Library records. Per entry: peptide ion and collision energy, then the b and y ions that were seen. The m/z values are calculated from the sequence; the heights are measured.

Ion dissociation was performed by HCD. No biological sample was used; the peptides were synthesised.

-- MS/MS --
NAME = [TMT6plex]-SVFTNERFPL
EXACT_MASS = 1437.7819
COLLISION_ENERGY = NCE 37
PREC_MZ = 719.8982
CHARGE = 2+
# peak_mz,Intensity %,ion
317.202,54,b1
416.271,45,b2
532.324,83,y4
563.339,43,b3
661.367,9,y5
664.387,32,b4
775.410,12,y6
778.430,49,b5
876.457,19,y7
907.472,100,b6
1023.526,33,y8
1122.594,20,y9
1210.642,25,b8

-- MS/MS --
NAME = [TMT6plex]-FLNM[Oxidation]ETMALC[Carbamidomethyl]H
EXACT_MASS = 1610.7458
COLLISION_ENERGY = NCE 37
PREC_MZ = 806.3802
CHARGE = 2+
# peak_mz,Intensity %,ion
156.077,100,y1
316.107,42,y2
377.239,21,b1
429.191,7,y3
490.323,17,b2
500.229,5,y4
604.366,29,b3
631.269,2,y5
732.317,1,y6
751.401,7,b4
880.444,9,b5
981.491,14,b6
1112.532,10,b7
1183.569,10,b8
1296.653,2,b9

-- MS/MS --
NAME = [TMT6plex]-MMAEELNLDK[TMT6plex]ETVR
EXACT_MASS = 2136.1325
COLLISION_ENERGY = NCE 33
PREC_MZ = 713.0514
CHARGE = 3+
# peak_mz,Intensity %,ion
175.119,39,y1
274.187,6,y2
361.211,17,b1
375.235,15,y3
431.271,100,y5^2
488.785,6,y6^2
492.251,11,b2
545.327,7,y7^2
563.288,11,b3
602.348,9,y8^2
658.890,27,y9^2
723.412,16,y10^2
787.933,9,y11^2
817.438,4,b10^2
821.373,31,b5
823.452,14,y12^2
861.536,4,y5
881.960,13,b11^2
888.972,23,y13^2
932.483,10,b12^2
934.458,9,b6
982.018,22,b13^2
1048.500,8,b7
1276.611,13,b9

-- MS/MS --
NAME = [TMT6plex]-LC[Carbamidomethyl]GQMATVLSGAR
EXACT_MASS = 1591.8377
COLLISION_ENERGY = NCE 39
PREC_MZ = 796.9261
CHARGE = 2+
# peak_mz,Intensity %,ion
175.119,100,y1
246.156,8,y2
303.178,19,y3
343.254,94,b1
390.210,25,y4
503.285,65,b2
560.306,20,b3
602.362,16,y6
688.365,96,b4
703.410,24,y7
774.447,30,y8
819.405,49,b5
890.443,55,b6
905.487,32,y9
991.490,69,b7
1033.546,10,y10
1090.559,86,b8
1203.643,14,b9
1250.598,93,y12
1290.675,5,b10
1347.696,6,b11
1418.733,21,b12

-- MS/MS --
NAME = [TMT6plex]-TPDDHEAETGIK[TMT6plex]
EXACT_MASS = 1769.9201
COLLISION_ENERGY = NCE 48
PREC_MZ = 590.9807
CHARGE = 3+
# peak_mz,Intensity %,ion
331.218,30,b1
376.276,31,y1
398.195,23,b5^2
462.717,9,b6^2
489.360,6,y2
498.235,2,b7^2
543.298,23,b3
546.381,14,y3
647.429,12,y4
658.325,100,b4
776.472,3,y5
795.383,3,b5
847.509,4,y6
924.426,1,b6
976.551,1,y7

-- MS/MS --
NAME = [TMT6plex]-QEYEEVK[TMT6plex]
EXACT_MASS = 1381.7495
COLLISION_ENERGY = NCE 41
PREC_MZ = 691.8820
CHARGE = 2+
# peak_mz,Intensity %,ion
358.229,69,b1
376.276,86,y1
475.344,59,y2
487.271,85,b2
604.387,35,y3
650.335,46,b3
733.429,14,y4
779.377,67,b4
896.493,37,y5
908.420,100,b5
1007.488,38,b6
1025.535,47,y6

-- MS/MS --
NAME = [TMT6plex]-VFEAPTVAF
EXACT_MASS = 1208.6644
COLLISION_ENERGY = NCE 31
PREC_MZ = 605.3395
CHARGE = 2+
# peak_mz,Intensity %,ion
166.086,29,y1
237.123,18,y2
329.239,6,b1
476.307,6,b2
676.387,100,b4
773.440,3,b5
874.487,73,b6
973.556,18,b7
1044.593,6,b8

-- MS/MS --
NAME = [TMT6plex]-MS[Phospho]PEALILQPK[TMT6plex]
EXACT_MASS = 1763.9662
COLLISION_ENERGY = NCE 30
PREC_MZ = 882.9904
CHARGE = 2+
# peak_mz,Intensity %,ion
361.211,13,b1
376.276,8,y1
473.328,100,y2
528.209,32,b2
601.387,16,y3
714.471,16,y4
754.304,8,b4
825.342,8,b5
827.555,11,y5
938.426,8,b6
940.639,9,y6
1011.676,7,y7
1051.510,8,b7
1164.594,5,b8
1237.772,38,y9
1292.652,13,b9
1404.770,1,y10

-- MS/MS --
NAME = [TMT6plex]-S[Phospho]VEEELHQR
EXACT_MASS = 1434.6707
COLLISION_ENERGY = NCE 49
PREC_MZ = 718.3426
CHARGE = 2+
# peak_mz,Intensity %,ion
175.119,100,y1
303.178,34,y2
397.169,17,b1
440.236,23,y3
553.320,29,y4
625.280,3,b3
682.363,14,y5
754.322,4,b4
811.406,9,y6
883.365,3,b5
940.448,4,y7
1039.517,3,y8

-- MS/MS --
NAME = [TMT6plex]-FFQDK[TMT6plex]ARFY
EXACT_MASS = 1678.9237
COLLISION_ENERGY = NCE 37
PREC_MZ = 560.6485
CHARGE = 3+
# peak_mz,Intensity %,ion
182.081,9,y1
329.150,12,y2
377.239,25,b1
457.276,100,y5^2
485.251,3,y3
514.790,5,y6^2
524.307,18,b2
556.288,6,y4
562.829,36,b5^2
578.819,6,y7^2
598.347,25,b6^2
652.366,32,b3
767.393,41,b4
913.546,2,y5
1028.573,2,y6
1156.631,3,y7
1303.700,2,y8